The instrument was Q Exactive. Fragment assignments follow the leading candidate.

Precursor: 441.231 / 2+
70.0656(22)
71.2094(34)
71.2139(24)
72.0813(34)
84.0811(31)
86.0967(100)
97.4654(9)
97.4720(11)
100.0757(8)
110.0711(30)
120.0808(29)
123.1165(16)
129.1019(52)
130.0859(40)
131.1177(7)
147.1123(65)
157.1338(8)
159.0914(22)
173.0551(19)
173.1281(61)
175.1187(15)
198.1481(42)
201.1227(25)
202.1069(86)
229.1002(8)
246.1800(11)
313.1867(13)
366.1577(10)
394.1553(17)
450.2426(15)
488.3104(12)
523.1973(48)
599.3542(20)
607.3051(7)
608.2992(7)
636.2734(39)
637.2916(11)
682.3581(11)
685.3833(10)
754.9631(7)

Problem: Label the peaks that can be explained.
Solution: 147.1123 [y1], 246.1800 [y2], 682.3581 [y5], 523.1973 [b4], 636.2734 [b5], 129.1019 [y1-18], 130.0859 [y1-17], 72.0813 [Imm-V], 84.0811 [Imm-K-17], 86.0967 [Imm-L/I]

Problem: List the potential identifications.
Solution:
1. AQC[Carbamidomethyl]YLVK [good, 95%]

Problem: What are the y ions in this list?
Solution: y1, y2 and y5.

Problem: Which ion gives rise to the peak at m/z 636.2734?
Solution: m/z 636.2734 represents b5, namely the first 5 residues (AQCYL), charge 1+.